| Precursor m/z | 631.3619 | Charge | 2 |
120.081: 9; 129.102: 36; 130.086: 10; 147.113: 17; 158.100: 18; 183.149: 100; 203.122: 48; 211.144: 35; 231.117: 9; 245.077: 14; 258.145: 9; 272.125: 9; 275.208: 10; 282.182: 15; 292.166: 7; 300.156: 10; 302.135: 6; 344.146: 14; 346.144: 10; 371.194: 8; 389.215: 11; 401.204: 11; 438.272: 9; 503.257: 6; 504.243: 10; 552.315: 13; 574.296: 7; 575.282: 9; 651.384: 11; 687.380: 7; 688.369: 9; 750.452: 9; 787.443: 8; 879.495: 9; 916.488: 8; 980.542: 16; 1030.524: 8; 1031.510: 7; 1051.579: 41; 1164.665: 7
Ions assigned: y1 +K = 147.11; y2 +K = 275.21; y3 +Y = 438.27; y4 +N = 552.32; y5 +V = 651.38; y6 +V = 750.45; y7 +E = 879.50; y8 +T = 980.54; y9 +A = 1051.58; y10 +I = 1164.67; b2 +PI = 211.14; b3 +A = 282.18; y1-H2O = 129.10; y1-NH3 = 130.09; a2 = 183.15; int YK = 292.17; int ATE = 302.14; int ATEV = 401.20
Peptide matches: {"PIATEVVNYKK": "99%"}
Chemical formula: C58H96N14O17 | Error: +1.2 ppm | Matched intensity: 59% | Species: Fusobacterium nucleatum | Order not shown by the fragments: none

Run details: Organism(s): Fusobacterium nucleatum subsp. nucleatum ATCC 23726. Recorded for this sample: strain: ATCC 23726; material: cells; genome: NZ_CP028109.1. The sample was digested using trypsin. These are HCD spectra acquired on Orbitrap Fusion.